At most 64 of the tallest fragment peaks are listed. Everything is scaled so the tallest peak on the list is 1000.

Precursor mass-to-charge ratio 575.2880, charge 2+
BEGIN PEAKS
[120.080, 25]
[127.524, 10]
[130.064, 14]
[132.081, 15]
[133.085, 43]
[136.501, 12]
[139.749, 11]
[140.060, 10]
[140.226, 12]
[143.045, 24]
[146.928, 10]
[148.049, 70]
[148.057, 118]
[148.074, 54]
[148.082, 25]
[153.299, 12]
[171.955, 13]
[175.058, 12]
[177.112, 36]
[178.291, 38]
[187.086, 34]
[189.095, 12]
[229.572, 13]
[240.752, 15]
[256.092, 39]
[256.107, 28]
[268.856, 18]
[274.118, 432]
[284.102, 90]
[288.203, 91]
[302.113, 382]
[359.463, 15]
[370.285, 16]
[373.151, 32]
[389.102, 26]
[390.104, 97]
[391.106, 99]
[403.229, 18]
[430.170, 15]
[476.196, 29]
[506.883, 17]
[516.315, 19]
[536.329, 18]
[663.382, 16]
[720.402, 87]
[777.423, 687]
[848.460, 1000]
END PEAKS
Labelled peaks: 288.203 -> y2 +LR | 403.229 -> y3 +D | 516.315 -> y4 +L | 663.382 -> y5 +F | 720.402 -> y6 +G | 777.423 -> y7 +G | 848.460 -> y8 +A | 302.113 -> b2 +DW | 373.151 -> b3 +A | 430.170 -> b4 +G | 284.102 -> b2-H2O | 274.118 -> a2 | 120.080 -> immonium F
Matches:
1) DWAGGFLDLR (confident, 99%)
Formula: C53H76N14O15
Theoretical neutral mass: 1148.5615 Da
Mass error: -0.0 ppm
Explained intensity: 74%
Cleavages seen: 7 of 9
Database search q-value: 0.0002
Precursor neutral mass: 1148.561 Da
Stretches of unproven order: D1-W2, L9-R10

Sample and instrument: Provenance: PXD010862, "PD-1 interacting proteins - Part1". The sample was prepared from Mus musculus. Proteins were proteolysed with trypsin. These spectra were measured on Orbitrap Fusion Lumos. The peak lists were processed by MaxQuant, which moves fragments of known charge to their 1+ m/z.